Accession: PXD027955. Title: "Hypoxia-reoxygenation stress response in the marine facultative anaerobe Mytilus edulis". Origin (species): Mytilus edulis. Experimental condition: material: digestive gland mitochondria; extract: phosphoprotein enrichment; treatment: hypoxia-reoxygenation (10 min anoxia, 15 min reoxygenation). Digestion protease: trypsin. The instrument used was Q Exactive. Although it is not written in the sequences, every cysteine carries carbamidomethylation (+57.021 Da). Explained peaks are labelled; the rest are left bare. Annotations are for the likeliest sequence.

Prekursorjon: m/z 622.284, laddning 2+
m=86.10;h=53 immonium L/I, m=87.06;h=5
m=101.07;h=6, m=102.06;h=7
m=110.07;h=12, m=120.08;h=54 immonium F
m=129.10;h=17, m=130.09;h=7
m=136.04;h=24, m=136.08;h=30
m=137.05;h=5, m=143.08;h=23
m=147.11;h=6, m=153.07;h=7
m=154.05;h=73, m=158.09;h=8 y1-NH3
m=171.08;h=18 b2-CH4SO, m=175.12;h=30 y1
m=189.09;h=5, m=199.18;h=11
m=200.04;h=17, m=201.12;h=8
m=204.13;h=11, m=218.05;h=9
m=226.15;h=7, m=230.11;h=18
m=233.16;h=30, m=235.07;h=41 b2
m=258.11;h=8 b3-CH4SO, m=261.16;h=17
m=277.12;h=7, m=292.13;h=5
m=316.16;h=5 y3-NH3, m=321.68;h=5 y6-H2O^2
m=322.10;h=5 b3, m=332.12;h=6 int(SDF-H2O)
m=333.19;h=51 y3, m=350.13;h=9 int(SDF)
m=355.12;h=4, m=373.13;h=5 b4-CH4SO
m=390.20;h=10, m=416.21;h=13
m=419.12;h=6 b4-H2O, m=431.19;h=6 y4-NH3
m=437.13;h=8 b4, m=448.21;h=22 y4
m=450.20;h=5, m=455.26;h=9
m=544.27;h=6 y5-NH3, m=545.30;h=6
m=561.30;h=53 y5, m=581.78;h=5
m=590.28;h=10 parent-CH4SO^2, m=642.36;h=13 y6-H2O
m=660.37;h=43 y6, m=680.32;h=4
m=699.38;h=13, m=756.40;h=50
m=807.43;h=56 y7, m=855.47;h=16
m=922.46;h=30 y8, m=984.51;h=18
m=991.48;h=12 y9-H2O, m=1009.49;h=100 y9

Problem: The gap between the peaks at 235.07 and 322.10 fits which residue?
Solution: The distance between the peaks is 87.03, which fits the residue mass of serine (S), 87.03.

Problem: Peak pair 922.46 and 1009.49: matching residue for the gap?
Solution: Spacing 87.03 -> serine (S), residue mass 87.03.

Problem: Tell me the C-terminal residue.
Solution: Arginine, written R.

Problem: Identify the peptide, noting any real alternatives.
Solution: SM[Oxidation]SDFVLDSAR (99%)

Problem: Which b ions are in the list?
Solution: b2, b3 and b4.

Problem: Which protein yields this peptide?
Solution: PRA1 family protein (MEDL_30735, A0A8S3S7D5), residues 11 to 21.

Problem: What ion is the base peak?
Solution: Peak at m/z 1009.49, assigned y9: the last 9 residues (SDFVLDSAR), charge 1+.

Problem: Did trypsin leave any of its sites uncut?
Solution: Count: 0.